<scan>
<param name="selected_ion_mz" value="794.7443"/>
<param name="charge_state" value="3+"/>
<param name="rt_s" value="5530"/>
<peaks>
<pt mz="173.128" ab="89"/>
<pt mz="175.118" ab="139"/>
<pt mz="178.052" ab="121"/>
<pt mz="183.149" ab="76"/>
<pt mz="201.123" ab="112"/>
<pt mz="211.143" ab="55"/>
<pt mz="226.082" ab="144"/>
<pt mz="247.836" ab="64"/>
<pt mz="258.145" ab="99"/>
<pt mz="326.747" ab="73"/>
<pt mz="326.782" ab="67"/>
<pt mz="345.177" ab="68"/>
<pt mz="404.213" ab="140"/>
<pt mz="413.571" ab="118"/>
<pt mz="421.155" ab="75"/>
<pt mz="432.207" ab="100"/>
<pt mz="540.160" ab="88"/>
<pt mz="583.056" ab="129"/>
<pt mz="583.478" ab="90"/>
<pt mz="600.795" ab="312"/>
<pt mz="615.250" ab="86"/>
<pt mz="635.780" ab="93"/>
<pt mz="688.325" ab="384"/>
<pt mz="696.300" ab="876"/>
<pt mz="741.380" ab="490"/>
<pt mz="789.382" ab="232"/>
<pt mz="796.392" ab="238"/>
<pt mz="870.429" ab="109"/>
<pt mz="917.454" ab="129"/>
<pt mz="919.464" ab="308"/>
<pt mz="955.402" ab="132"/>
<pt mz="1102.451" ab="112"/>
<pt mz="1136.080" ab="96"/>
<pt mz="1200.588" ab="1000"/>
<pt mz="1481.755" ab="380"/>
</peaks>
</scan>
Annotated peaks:
- 175.118: y1
- 688.325: y6
- 1200.588: y11
- 600.795: y11++
- 1481.755: y14
- 741.380: y14++
- 919.464: y17++
- 201.123: b2
- 432.207: b5
- 173.128: a2
- 404.213: a5
- 183.149: int. PL-CO
- 211.143: int. PL
- 258.145: int. SGI
- 345.177: int. DKT
Proposed peptide: ISSSGIVEQPLAPADKTPGTEER
Confidence: 0.90
Formula: C101H168N28O38
Theoretical neutral mass: 2381.2074 Da
Precursor error: +1.5 ppm
Share of listed intensity explained: 55%
Backbone bonds with an ion: 7 of 22
Species: Mus musculus
Order not shown by the fragments: I1-S2, S3-G5, V7-Q9, P10-A12, P13-T17, P18-E22

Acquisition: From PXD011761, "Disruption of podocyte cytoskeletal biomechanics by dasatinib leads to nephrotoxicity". The analysed material came from Mus musculus. The sample: strain: conditionally immortalized mouse podocyte line; material: differentiated podocytes (cultured cells); treatment: dasatinib; dose: 2 µM; time: 1 h treatment; extract: phosphotyrosine immunoprecipitation, in-gel trypsin digest. Digestion was done with trypsin. Instrument of acquisition: Q Exactive.